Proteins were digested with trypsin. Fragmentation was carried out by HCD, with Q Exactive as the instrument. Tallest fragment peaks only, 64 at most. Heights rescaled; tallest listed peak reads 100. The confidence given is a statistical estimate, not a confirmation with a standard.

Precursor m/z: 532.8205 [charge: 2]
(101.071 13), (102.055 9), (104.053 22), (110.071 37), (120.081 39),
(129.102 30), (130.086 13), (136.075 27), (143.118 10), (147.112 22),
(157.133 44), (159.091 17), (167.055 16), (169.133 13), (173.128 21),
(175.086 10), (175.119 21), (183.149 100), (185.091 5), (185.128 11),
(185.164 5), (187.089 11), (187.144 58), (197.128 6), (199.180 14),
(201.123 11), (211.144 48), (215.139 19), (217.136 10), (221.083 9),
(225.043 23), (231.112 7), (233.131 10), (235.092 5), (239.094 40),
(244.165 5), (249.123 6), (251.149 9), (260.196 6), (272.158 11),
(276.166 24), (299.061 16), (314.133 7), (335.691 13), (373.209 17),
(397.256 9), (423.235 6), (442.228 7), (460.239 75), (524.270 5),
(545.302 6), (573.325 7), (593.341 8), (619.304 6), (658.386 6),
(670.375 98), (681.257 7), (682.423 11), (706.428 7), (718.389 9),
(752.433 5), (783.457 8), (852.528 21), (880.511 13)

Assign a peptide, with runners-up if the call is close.
AIPLPLPSEK
Confidence: high, 99%
Lower-ranked matches: none in contention

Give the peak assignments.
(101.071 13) [none], (102.055 9) [imm(E)], (104.053 22) [none], (110.071 37) [none], (120.081 39) [none],
(129.102 30) [y_1-H2O], (130.086 13) [y_1-NH3], (136.075 27) [none], (143.118 10) [none], (147.112 22) [y_1],
(157.133 44) [a_2], (159.091 17) [none], (167.055 16) [none], (169.133 13) [none], (173.128 21) [none],
(175.086 10) [none], (175.119 21) [none], (183.149 100) [none], (185.091 5) [none], (185.128 11) [b_2],
(185.164 5) [none], (187.089 11) [none], (187.144 58) [none], (197.128 6) [none], (199.180 14) [none],
(201.123 11) [none], (211.144 48) [none], (215.139 19) [none], (217.136 10) [none], (221.083 9) [none],
(225.043 23) [none], (231.112 7) [none], (233.131 10) [none], (235.092 5) [none], (239.094 40) [none],
(244.165 5) [none], (249.123 6) [none], (251.149 9) [none], (260.196 6) [none], (272.158 11) [none],
(276.166 24) [none], (299.061 16) [none], (314.133 7) [int(PSE)], (335.691 13) [y_6²⁺], (373.209 17) [none],
(397.256 9) [none], (423.235 6) [none], (442.228 7) [y_4-H2O], (460.239 75) [y_4], (524.270 5) [int(PLPSE)],
(545.302 6) [none], (573.325 7) [y_5], (593.341 8) [none], (619.304 6) [none], (658.386 6) [none],
(670.375 98) [y_6], (681.257 7) [none], (682.423 11) [none], (706.428 7) [none], (718.389 9) [none],
(752.433 5) [none], (783.457 8) [y_7], (852.528 21) [none], (880.511 13) [y_8]

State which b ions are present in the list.
b2.

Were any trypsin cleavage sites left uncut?
There are none.

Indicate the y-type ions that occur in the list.
y1, y4, y5, y6, y7 and y8.